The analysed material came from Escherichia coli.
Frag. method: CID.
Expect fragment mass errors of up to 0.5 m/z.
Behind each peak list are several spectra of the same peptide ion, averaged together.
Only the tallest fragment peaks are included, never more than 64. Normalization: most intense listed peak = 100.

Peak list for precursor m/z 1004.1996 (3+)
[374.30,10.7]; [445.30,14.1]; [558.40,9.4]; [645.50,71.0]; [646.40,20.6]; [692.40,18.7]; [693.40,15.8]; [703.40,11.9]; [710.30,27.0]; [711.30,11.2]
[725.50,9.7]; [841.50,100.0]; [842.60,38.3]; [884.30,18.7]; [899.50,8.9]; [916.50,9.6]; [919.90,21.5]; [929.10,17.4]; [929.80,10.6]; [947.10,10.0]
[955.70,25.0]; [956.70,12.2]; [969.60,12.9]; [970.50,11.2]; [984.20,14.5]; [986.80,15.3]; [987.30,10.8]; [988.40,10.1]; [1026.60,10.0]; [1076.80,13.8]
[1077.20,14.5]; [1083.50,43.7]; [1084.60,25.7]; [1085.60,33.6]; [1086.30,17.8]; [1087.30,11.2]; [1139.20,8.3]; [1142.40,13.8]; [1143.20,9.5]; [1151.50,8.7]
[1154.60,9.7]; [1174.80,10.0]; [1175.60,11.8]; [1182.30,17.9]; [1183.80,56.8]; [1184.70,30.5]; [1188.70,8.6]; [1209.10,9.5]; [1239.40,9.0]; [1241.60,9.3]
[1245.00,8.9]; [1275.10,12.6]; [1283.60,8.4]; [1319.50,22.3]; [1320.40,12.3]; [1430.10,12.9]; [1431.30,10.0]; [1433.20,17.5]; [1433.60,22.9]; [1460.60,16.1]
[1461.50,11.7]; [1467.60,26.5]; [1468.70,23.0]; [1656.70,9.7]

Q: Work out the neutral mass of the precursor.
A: Using (m/z − 1.00728) × 3, the mass is 3009.577 Da.

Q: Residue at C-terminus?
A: Lysine, K.

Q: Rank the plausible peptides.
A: EVGPNNVPYIVATITSNSAGGQPVSLANLK
Assignment confidence: 99%
Other contenders: none

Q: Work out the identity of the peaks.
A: y8 841.50, y6 645.50, b24 2+ 1183.80, y11 or b10 1083.50, y8 isotope 842.60, b22 2+ 1085.60, b7 710.30, b14 1467.60, b14 isotope 1468.70, b27 2+ 1319.50, b18-H2O 2+ 919.90, y6 isotope 646.40, b18 2+ 929.10, b20-H2O 2+ 984.20, y4 445.30, y9 969.60, b7 isotope 711.30, y3 374.30, y10 1026.60, b24-H2O 2+ 1174.80, y17 1656.70, y12 1154.60, y5 558.40, y13 1241.60, y23 2+ 1151.50, b26 2+ 1283.60